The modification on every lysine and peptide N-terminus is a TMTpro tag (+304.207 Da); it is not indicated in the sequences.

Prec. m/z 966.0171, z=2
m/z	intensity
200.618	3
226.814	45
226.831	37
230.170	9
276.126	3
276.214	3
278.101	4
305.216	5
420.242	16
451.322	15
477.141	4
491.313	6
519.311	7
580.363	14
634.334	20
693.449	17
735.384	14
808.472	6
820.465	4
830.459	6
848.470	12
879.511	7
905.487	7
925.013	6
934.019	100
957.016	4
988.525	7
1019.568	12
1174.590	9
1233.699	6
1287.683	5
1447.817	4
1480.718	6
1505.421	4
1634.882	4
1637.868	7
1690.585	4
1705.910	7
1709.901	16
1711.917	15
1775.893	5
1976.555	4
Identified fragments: 305.22 tag ion, 420.24 b1, 451.32 y1, 491.31 a2, 519.31 b2, 580.36 y2, 634.33 b3, 693.45 y3, 735.38 b4, 808.47 y4, 830.46 b5-H2O, 848.47 b5, 879.51 y5, 905.49 b6, 934.02 p-CH4SO^2, 957.02 p-H2O^2, 988.53 b7-CH4SO, 1019.57 y7-CH4SO, 1174.59 b9-CH4SO, 1233.70 y9-CH4SO, 1287.68 b10-CH4SO, 1480.72 b11
Candidate peptides:
* DVDTLGM(ox)ADIEK (0.99)
Precursor mass error: -0.9 ppm | Matched intensity: 61% | Cleavages seen: 11 of 11 | Order taken from the database: none

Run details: Protease for the digest: trypsin. The experiment used Orbitrap Fusion Lumos as its mass spectrometer.